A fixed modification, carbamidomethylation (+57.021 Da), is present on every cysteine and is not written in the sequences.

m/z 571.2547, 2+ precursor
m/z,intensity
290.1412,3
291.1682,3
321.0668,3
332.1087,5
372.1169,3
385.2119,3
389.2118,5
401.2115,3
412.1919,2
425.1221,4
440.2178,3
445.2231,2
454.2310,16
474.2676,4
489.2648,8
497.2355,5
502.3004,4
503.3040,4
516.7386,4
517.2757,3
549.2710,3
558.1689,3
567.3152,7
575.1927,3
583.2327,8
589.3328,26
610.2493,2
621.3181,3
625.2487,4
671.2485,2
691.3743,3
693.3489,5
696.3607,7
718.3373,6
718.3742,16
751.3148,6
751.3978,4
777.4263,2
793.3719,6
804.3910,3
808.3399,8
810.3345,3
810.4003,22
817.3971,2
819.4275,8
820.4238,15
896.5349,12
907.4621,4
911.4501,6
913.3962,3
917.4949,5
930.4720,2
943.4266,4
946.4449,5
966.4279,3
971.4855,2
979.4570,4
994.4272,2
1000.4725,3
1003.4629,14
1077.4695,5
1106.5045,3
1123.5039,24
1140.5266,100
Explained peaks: y3 291.1682, b3 332.1087, y4 454.2310, b5-NH3 558.1689, y5 567.3152, b5 575.1927, b6-NH3 671.2485, y6 696.3607, y7-NH3 793.3719, y7 810.4003, y8 911.4501
Sequences that fit:
1. DN[Deamidated]TNEIYSGK - almost certain, 98%
Monoisotopic mass: 1140.4935 Da | Mass error: +1.2 ppm | Intensity explained: 17% | Bonds covered: 6 of 9 | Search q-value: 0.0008

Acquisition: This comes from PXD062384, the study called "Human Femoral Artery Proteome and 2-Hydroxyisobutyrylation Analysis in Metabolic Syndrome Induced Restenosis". Sample from Homo sapiens. Tissue ground in liquid nitrogen, lysed in Triton X-100 buffer with protease inhibitors, acetone precipitated, trypsin digested, reduced and alkylated, desalted on Strata X SPE; Khib peptide enrichment for the modification analysis; timsTOF Pro LC-MS/MS. The proteins had been digested by trypsin. MS instrument: timsTOF Pro. These are deconvoluted peaks, so an ion of higher charge, the precursor included, can appear at its 1+ m/z.